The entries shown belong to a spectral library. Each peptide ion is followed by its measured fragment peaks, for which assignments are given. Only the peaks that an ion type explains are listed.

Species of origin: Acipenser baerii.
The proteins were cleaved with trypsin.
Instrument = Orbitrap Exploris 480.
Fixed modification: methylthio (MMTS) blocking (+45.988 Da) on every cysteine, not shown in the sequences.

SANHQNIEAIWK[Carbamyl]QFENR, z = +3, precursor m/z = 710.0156
(102.055, 80) (immonium E)
(110.070, 58) (immonium H)
(159.091, 612) (immonium W)
(175.119, 84) (y1)
(283.141, 46) (y4++)
(289.162, 200) (y2)
(300.169, 38) (internal IW)
(410.180, 54) (b4)
(418.206, 120) (y3)
(538.236, 140) (b5)
(565.272, 427) (y4)
(624.289, 36) (b11-NH3++)
(635.256, 52) (b6-NH3)
(652.280, 330) (b6)
(675.323, 40) (y5-H2O)
(676.307, 204) (y5-NH3)
(693.331, 887) (y5)
(737.366, 254) (a7)
(748.341, 56) (b7-NH3)
(765.364, 367) (b7)
(847.405, 362) (y6-NH3)
(864.432, 315) (y6)
(877.384, 114) (b8-NH3)
(894.406, 489) (b8)
(937.454, 55) (a9)
(948.416, 166) (b9-NH3)
(965.443, 999) (b9)
(1033.487, 515) (y7-NH3)
(1050.515, 377) (y7)
(1061.509, 72) (b10-NH3)
(1078.527, 514) (b10)
(1146.570, 66) (y8-NH3)
(1163.600, 46) (y8)
(1217.608, 65) (y9-NH3)
(1234.637, 41) (y9)
(1264.604, 47) (b11)
Confidence in the match: strong, 90%

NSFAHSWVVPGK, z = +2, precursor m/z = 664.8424
(110.071, 188) (immonium H)
(120.081, 188) (immonium F)
(129.102, 379) (y1-H2O)
(147.113, 254) (y1)
(155.082, 61) (internal PG)
(159.092, 85) (immonium W)
(202.083, 87) (b2)
(204.134, 288) (y2)
(209.103, 50) (internal AH)
(283.176, 79) (y3-H2O)
(301.187, 999) (y3)
(349.149, 54) (b3)
(400.257, 89) (y4)
(455.253, 46) (y8++)
(557.250, 92) (b5)
(644.276, 183) (b6)
(812.352, 161) (b7-H2O)
(830.367, 131) (b7)
(929.425, 368) (b8)
(1028.490, 251) (b9)
Confidence in the match: very strong, 99%

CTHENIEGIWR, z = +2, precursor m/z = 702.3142
(110.071, 999) (immonium H)
(159.091, 36) (immonium W)
(211.119, 75) (internal TH-CO)
(239.114, 248) (internal TH)
(267.109, 234) (internal HE)
(361.199, 44) (y2)
(363.141, 158) (internal HEN-H2O)
(370.098, 79) (b3-H2O)
(381.152, 330) (internal HEN)
(388.111, 161) (b3)
(489.158, 43) (a4)
(517.153, 133) (b4)
(531.303, 170) (y4)
(631.195, 156) (b5)
(660.348, 203) (y5)
(744.284, 31) (b6)
(773.431, 150) (y6)
(870.443, 52) (y7-NH3)
(887.474, 540) (y7)
(998.502, 85) (y8-H2O)
(1016.516, 669) (y8)
(1153.575, 482) (y9)
(1254.626, 52) (y10)
Confidence in the match: very strong, 99%

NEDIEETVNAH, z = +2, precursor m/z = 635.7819
(102.055, 252) (immonium E)
(110.071, 847) (immonium H)
(156.076, 599) (y1)
(216.098, 533) (a2)
(244.097, 999) (b2)
(324.124, 358) (y3-NH3)
(440.223, 200) (y4)
(541.276, 361) (y5)
(652.308, 195) (y6-H2O)
(670.313, 408) (y6)
(799.369, 721) (y7)
(1027.469, 399) (y9)
Confidence in the match: very strong, 99%